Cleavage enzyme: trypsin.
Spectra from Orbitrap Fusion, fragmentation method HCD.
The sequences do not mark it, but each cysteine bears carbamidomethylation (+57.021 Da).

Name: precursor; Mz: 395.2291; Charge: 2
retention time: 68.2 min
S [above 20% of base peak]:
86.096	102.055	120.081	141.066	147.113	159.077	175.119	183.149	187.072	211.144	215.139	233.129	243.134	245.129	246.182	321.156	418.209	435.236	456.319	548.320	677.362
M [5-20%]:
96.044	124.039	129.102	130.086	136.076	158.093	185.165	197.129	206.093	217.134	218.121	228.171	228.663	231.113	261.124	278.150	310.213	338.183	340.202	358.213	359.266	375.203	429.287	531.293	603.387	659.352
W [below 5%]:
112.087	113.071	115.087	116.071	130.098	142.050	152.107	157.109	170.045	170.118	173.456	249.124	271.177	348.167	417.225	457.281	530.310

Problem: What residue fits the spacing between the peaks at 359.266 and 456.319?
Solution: The residue mass of proline (P) is 97.053, which matches the gap of 97.053.

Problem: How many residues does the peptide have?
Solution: Number of residues: 7.

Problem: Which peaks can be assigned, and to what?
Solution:
* 147.11 = y1 +K
* 246.18 = y2 +V
* 359.27 = y3 +L
* 456.32 = y4 +P
* 228.66 = y4(2+)
* 603.39 = y5 +F
* 187.07 = b2 +GE
* 129.10 = y1-H2O
* 130.09 = y1-NH3
* 228.17 = y2-H2O
* 159.08 = a2
* 310.21 = internal-PLV
* 358.21 = internal-FPL
* 457.28 = internal-FPLV
* 86.10 = imm(L/I)
* 102.06 = imm(E)
* 120.08 = imm(F)

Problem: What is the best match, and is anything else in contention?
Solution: GEFPLVK
How sure: 0.99

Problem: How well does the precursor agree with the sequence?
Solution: +0.5 ppm, based on a calculated m/z of 395.2289.